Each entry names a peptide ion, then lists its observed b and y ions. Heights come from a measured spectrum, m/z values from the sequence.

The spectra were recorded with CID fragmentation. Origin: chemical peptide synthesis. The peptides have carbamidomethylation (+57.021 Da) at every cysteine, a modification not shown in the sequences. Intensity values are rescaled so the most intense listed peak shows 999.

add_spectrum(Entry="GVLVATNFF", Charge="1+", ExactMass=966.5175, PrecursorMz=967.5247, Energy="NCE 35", x=np.array([440.2867, 528.2453, 541.3344, 599.2824, 655.3774, 698.3508, 802.4457, 811.4349]), rel_int=np.array([77, 64, 102, 154, 192, 218, 999, 128]), ann=["b5", "y4", "b6", "y5", "b7", "y6", "b8", "y7"])

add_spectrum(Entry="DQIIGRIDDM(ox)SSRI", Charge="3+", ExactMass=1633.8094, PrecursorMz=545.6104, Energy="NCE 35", x=np.array([244.0928, 342.1954, 357.1768, 362.6683, 375.2350, 456.2509, 462.2671, 470.2609, 476.7238, 513.7643, 527.2824, 554.7744, 583.2852, 587.2820, 609.3025, 630.7981, 639.8271, 683.3835, 696.3692, 724.3294, 752.3646, 839.3564]), rel_int=np.array([410, 10, 270, 20, 10, 10, 30, 120, 10, 20, 40, 20, 669, 20, 20, 70, 999, 10, 969, 20, 30, 20]), ann=["b2", "b6++", "b3", "y6++", "y3", "b8++", "y4", "b4", "y8++", "b9++", "b5", "y9++", "y10++", "b10++", "y5", "b11++", "y11++", "b6", "y12++", "y6", "b13++", "y7"])

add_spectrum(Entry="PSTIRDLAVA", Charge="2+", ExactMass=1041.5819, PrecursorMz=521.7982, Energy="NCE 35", x=np.array([185.0921, 189.1234, 260.1605, 335.6796, 392.2216, 399.2238, 427.7402, 477.2744, 488.2715, 555.3250, 644.3726, 670.3519, 757.4567, 783.4359, 854.4730, 858.5043, 953.5414]), rel_int=np.array([20, 50, 10, 10, 60, 40, 480, 999, 10, 40, 30, 30, 20, 70, 400, 40, 20]), ann=["b2", "y2", "y3", "b6++", "b7++", "b4", "b8++", "b9++", "y5", "b5", "y6", "b6", "y7", "b7", "b8", "y8", "b9"])

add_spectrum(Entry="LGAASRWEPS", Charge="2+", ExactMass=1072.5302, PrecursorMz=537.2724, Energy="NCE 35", x=np.array([171.1128, 203.1026, 242.1499, 313.1870, 332.1452, 400.2191, 436.2247, 452.2196, 480.7303, 484.7511, 518.2245, 556.3202, 674.3256, 742.3995, 761.3577, 832.3948, 871.4421, 903.4319, 960.4534]), rel_int=np.array([20, 440, 30, 20, 30, 30, 60, 50, 70, 300, 80, 40, 40, 100, 80, 50, 999, 30, 40]), ann=["b2", "y2", "b3", "b4", "y3", "b5", "b8++", "y8++", "y9++", "b9++", "y4", "b6", "y5", "b7", "y6", "y7", "b8", "y8", "y9"])

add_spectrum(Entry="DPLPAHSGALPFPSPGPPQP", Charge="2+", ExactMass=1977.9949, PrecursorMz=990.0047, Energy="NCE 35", x=np.array([341.1819, 438.2347, 495.2562, 592.3090, 631.3198, 679.3409, 694.3539, 775.3734, 776.3937, 827.4229, 846.4105, 868.4437, 883.9648, 923.4622, 932.4730, 959.4945, 1020.5149, 1056.5472, 1133.5990, 1203.6157, 1204.6361, 1261.6576, 1348.6896, 1387.7004, 1484.7533, 1541.7747, 1638.8275, 1653.8384, 1766.9225]), rel_int=np.array([10, 90, 30, 450, 20, 10, 10, 20, 350, 310, 180, 30, 60, 100, 999, 759, 679, 10, 100, 360, 320, 30, 20, 340, 30, 110, 30, 40, 40]), ann=["y3", "y4", "y5", "y6", "b6", "y7", "b14++", "b8", "y8", "y17++", "b9", "b18++", "y18++", "y9", "b19++", "b10", "y10", "b11", "y11", "b12", "y12", "y13", "y14", "b14", "b15", "b16", "b17", "y17", "y18"])

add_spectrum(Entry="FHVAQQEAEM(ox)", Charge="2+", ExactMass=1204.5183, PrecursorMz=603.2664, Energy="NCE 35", x=np.array([285.1346, 295.0958, 366.1329, 384.2030, 420.7036, 455.2401, 456.2221, 495.1755, 520.7434, 529.7322, 583.2987, 623.2341, 711.3573, 751.2927, 822.3298, 840.3999, 911.4370, 921.3982, 1040.4796]), rel_int=np.array([120, 230, 300, 150, 10, 180, 80, 250, 180, 60, 410, 230, 440, 170, 110, 609, 839, 90, 999]), ann=["b2", "y2", "y3", "b3", "b7++", "b4", "b8++", "y4", "b9++", "y9++", "b5", "y5", "b6", "y6", "y7", "b7", "b8", "y8", "b9"])

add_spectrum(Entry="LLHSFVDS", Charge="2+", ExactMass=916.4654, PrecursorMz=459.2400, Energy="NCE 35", x=np.array([221.0768, 227.1754, 320.1452, 349.2052, 364.2343, 406.7187, 451.2664, 554.2457, 598.3348, 691.3046, 697.4032, 812.4301]), rel_int=np.array([300, 10, 20, 30, 40, 999, 390, 10, 60, 20, 659, 390]), ann=["y2", "b2", "y3", "b6++", "b3", "b7++", "b4", "y5", "b5", "y6", "b6", "b7"])

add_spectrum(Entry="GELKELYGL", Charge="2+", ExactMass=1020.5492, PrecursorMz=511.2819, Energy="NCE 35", x=np.array([187.0713, 189.1234, 214.6288, 300.1554, 352.1867, 418.2498, 428.2504, 445.7346, 465.2708, 482.7711, 557.2930, 594.3134, 670.3770, 722.4083, 833.4404, 835.4924, 890.4618]), rel_int=np.array([210, 403, 35, 123, 543, 158, 105, 315, 70, 53, 35, 158, 683, 421, 999, 596, 350]), ann=["b2", "y2", "b4++", "b3", "y3", "y7++", "b4", "b8++", "y4", "y8++", "b5", "y5", "b6", "y6", "b7", "y7", "b8"])

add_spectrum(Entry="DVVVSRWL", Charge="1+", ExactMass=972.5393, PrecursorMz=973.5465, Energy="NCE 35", x=np.array([314.1711, 413.2395, 474.2823, 500.2715, 561.3143, 660.3828, 759.4512, 842.4519, 858.5196]), rel_int=np.array([30, 20, 30, 30, 40, 20, 40, 10, 999]), ann=["b3", "b4", "y3", "b5", "y4", "y5", "y6", "b7", "y7"])

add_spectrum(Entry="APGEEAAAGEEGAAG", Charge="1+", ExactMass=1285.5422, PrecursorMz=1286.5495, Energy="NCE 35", x=np.array([484.2038, 555.2409, 590.2416, 626.2780, 661.2787, 697.3151, 732.3159, 754.3366, 803.3530, 883.3792, 1012.4218, 1061.4382, 1069.4432, 1118.4596, 1140.4803, 1211.5175, 1215.5125]), rel_int=np.array([130, 170, 20, 250, 30, 250, 110, 50, 70, 320, 599, 10, 220, 160, 659, 999, 140]), ann=["b5", "b6", "y7", "b7", "y8", "b8", "y9", "b9", "y10", "b10", "b11", "y12", "b12", "y13", "b13", "b14", "y14"])

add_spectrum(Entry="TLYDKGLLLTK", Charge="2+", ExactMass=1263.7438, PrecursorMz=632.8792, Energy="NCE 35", x=np.array([215.1390, 248.1605, 361.2445, 378.2024, 386.7682, 444.2816, 474.3286, 493.2293, 525.8134, 582.3553, 587.4127, 621.3243, 644.4341, 678.3457, 772.5291, 791.4298, 887.5560, 904.5139, 1017.5979, 1050.6194, 1118.6456]), rel_int=np.array([110, 90, 80, 30, 60, 20, 80, 80, 999, 110, 30, 20, 260, 10, 220, 50, 220, 120, 120, 410, 50]), ann=["b2", "y2", "y3", "b3", "y7++", "y8++", "y4", "b4", "y9++", "y10++", "y5", "b5", "y6", "b6", "y7", "b7", "y8", "b8", "b9", "y9", "b10"])

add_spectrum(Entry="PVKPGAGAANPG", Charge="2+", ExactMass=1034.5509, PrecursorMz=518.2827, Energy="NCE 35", x=np.array([173.0921, 197.1284, 287.1350, 325.2234, 358.1721, 375.2189, 420.2221, 422.2762, 429.2092, 432.2403, 469.7563, 479.2976, 480.7667, 486.2307, 550.3348, 557.2678, 607.3562, 614.2892, 678.3933, 711.3420, 749.4304, 839.4370, 863.4734, 938.5054]), rel_int=np.array([450, 90, 50, 150, 10, 30, 10, 30, 20, 180, 60, 50, 200, 110, 50, 20, 30, 20, 70, 679, 170, 240, 999, 20]), ann=["y2", "b2", "y3", "b3", "y4", "b9++", "y10++", "b4", "y5", "b10++", "y11++", "b5", "b11++", "y6", "b6", "y7", "b7", "y8", "b8", "y9", "b9", "y10", "b10", "y11"])